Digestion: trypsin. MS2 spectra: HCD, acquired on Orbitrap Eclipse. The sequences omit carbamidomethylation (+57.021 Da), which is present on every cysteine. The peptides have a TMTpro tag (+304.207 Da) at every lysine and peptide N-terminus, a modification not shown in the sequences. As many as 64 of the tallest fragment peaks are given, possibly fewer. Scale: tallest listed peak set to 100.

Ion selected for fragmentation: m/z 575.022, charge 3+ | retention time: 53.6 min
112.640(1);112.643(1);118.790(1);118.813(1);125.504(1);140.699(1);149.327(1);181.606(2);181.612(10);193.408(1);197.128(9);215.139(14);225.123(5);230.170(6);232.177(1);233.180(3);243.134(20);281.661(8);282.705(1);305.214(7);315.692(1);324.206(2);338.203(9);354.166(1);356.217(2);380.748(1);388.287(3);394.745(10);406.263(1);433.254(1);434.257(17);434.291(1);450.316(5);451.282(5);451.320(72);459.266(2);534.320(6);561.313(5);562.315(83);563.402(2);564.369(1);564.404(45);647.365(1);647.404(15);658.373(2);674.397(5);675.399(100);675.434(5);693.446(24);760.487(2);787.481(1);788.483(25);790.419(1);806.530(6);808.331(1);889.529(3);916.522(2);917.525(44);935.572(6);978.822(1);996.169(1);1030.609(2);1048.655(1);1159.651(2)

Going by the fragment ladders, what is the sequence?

The precursor ion at m/z 575.022 carries charge 3+, so its neutral mass is 1722.044 Da.

Series: y; read from: C-terminus; start: water plus a proton (19.018):
y1 451.320: +432.302 = K(+304.21)
y2 564.404: +113.084 = L/I
y3 693.446: +129.042 = E
y4 806.530: +113.084 = L/I
y5 935.572: +129.042 = E
y6 1048.655: +113.083 = L/I
Whole peptide (MH+) minus the last y ion: 674.40 = a gap that this step does not resolve

Beginning at a proton (1.007), read the b ions from the N-terminus:
b1 434.257: +433.250 = E with the terminal +304.21
b2 562.315: +128.058 = Q
b3 675.399: +113.084 = L/I
b4 788.483: +113.084 = L/I
b5 917.525: +129.042 = E
b6 1030.609: +113.084 = L/I
b7 1159.651: +129.042 = E
(MH+ - H2O) less the final b ion: 545.39 = a gap that fits K(+304.21) + L/I (order open)

The matching sequence is EQIIELELK, which has a calculated mass of 1722.042 Da. The steps do not tell L from I, so the letters chosen there are not shown by the ladders.

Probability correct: 0.99
Ions assigned: {"y1": 451.320, "y2": 564.404, "y2 2+": 282.705, "y3": 693.446, "y4": 806.530, "y5": 935.572, "y6": 1048.655, "b1": 434.257, "b2": 562.315, "b3": 675.399, "b4": 788.483, "b5": 917.525, "b6": 1030.609, "b7": 1159.651, "y1-NH3": 434.291, "y3-H2O": 675.434, "b3-NH3": 658.373, "a1": 406.263, "a2": 534.320, "a3": 647.404, "a4": 760.487, "a5": 889.529, "internal IE-CO": 215.139, "internal IE-H2O": 225.123, "internal IE": 243.134, "internal IIE": 356.217, "tag ion": 305.214}